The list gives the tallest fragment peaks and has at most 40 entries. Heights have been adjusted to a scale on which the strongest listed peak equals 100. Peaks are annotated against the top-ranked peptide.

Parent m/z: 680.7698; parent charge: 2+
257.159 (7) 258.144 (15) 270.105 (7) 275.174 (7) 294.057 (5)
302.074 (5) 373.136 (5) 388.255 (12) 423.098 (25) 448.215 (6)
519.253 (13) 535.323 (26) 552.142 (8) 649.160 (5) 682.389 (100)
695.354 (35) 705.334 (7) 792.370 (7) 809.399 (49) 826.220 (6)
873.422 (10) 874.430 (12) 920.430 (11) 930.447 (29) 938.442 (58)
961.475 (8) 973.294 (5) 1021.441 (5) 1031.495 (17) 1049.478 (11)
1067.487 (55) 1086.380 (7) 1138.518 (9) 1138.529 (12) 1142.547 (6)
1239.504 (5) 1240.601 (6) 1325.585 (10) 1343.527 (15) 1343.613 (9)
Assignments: 275.17 -> y2 +QK; 388.26 -> y3 +I; 535.32 -> y4 +F; 695.35 -> y5 +C[Carbamidomethyl]; 809.40 -> y6 +N; 938.44 -> y7 +E; 1067.49 -> y8 +E; 1138.52 -> y9 +A; 294.06 -> b2 +C[Cysteinyl]A; 423.10 -> b3 +E; 552.14 -> b4 +E; 826.22 -> b6 +NC[Carbamidomethyl]; 973.29 -> b7 +F; 1086.38 -> b8 +I; 257.16 -> y2-H2O; 258.14 -> y2-NH3; 792.37 -> y6-NH3; 920.43 -> y7-H2O; 1049.48 -> y8-H2O; 649.16 -> b5-NH3; 373.14 -> internal-EEN
Leading candidate: C[Cysteinyl]AEENC[Carbamidomethyl]FIQK - 0.90
Chemical formula: C54H85N15O20S3; Calculated monoisotopic mass: 1359.5257 Da; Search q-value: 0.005; Protein match: Complement C3 (C3, P01024); Observed mass: 1359.525 Da; Order not fixed by the main ion series: Q9-K10

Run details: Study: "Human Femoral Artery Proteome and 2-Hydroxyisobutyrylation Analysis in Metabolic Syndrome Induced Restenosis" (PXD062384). The sample originates from Homo sapiens. Proteins were cut into peptides with trypsin. Mass spectrometer used: timsTOF Pro. Processing: isotope clusters collapsed and converted to charge 1; other peaks left as measured.